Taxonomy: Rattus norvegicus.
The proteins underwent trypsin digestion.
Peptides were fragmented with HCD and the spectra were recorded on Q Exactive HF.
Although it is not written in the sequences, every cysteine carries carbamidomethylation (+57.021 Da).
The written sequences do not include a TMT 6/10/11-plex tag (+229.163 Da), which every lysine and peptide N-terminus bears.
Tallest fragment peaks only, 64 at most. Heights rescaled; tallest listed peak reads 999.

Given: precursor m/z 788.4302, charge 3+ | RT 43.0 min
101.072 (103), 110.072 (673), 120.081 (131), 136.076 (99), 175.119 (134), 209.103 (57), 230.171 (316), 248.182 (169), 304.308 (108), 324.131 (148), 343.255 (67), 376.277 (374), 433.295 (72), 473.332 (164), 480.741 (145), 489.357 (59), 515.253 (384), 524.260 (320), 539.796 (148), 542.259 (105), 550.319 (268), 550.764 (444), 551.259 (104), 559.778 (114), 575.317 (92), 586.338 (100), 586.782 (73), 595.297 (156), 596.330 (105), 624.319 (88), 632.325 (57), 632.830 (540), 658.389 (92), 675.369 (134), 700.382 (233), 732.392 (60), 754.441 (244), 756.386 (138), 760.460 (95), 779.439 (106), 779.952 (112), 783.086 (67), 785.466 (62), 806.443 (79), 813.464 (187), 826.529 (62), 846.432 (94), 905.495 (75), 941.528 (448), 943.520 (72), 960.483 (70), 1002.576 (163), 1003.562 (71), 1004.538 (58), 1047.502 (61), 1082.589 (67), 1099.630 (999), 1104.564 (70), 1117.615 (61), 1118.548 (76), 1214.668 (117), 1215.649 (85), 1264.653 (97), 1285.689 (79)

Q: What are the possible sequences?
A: LQDNIQHADPPVQILYNR, 99%

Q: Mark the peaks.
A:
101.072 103 imm(Q)
110.072 673 imm(H)
120.081 131 n/a
136.076 99 imm(Y)
175.119 134 y1
209.103 57 internal HA
230.171 316 intact tag
248.182 169 n/a
304.308 108 n/a
324.131 148 internal HAD
343.255 67 b1
376.277 374 n/a
433.295 72 n/a
473.332 164 n/a
480.741 145 n/a
489.357 59 n/a
515.253 384 n/a
524.260 320 n/a
539.796 148 b7(2+)
542.259 105 n/a
550.319 268 y9(2+)
550.764 444 n/a
551.259 104 n/a
559.778 114 n/a
575.317 92 b8(2+)
586.338 100 b3
586.782 73 n/a
595.297 156 n/a
596.330 105 n/a
624.319 88 b9-NH3(2+)
632.325 57 n/a
632.830 540 b9(2+)
658.389 92 n/a
675.369 134 n/a
700.382 233 b4
732.392 60 n/a
754.441 244 n/a
756.386 138 n/a
760.460 95 n/a
779.439 106 n/a
779.952 112 n/a
783.086 67 n/a
785.466 62 n/a
806.443 79 n/a
813.464 187 b5
826.529 62 n/a
846.432 94 n/a
905.495 75 n/a
941.528 448 b6
943.520 72 n/a
960.483 70 n/a
1002.576 163 y8
1003.562 71 n/a
1004.538 58 n/a
1047.502 61 n/a
1082.589 67 n/a
1099.630 999 y9
1104.564 70 n/a
1117.615 61 n/a
1118.548 76 n/a
1214.668 117 y10
1215.649 85 n/a
1264.653 97 b9
1285.689 79 y11